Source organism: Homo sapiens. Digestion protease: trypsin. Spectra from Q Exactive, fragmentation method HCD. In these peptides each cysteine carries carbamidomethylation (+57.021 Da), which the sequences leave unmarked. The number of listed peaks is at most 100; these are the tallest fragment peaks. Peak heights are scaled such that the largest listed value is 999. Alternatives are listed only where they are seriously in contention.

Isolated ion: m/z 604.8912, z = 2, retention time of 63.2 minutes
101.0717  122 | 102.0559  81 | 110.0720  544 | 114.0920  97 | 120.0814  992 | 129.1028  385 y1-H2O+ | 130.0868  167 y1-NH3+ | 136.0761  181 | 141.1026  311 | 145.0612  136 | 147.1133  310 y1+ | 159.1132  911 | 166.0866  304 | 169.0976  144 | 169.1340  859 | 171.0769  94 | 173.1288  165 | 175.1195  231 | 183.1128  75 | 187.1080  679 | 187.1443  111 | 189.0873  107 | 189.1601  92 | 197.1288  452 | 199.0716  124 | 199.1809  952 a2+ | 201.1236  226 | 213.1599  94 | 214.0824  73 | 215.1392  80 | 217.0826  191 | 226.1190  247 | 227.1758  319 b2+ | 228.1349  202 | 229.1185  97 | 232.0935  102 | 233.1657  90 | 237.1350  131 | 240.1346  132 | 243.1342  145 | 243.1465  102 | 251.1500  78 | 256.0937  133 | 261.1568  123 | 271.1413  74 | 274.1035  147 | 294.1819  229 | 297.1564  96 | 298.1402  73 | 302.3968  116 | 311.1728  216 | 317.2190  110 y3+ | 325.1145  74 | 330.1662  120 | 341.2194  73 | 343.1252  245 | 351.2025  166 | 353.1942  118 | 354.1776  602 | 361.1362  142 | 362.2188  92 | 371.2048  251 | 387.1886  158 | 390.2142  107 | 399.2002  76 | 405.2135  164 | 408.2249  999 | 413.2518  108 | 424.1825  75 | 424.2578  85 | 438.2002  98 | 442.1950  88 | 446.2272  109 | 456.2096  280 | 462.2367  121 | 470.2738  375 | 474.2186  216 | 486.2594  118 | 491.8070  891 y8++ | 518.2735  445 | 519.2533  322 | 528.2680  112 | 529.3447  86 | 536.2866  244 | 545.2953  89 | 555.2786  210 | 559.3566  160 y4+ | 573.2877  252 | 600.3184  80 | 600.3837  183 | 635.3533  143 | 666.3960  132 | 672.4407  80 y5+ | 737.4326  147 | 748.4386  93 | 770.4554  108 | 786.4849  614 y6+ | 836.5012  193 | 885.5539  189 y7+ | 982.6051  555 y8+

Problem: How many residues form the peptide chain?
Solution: 10 amino acid residues.

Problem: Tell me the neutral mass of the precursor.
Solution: 1207.768 Da, which is the difference m/z − 1.00728 multiplied by 2.

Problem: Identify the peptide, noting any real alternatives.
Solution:
1) ILPVNLK[GG]AVK, 0.99

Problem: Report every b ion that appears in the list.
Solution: b2.

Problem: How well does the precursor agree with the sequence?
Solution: Theoretical m/z 604.8899; mass error +2.2 ppm.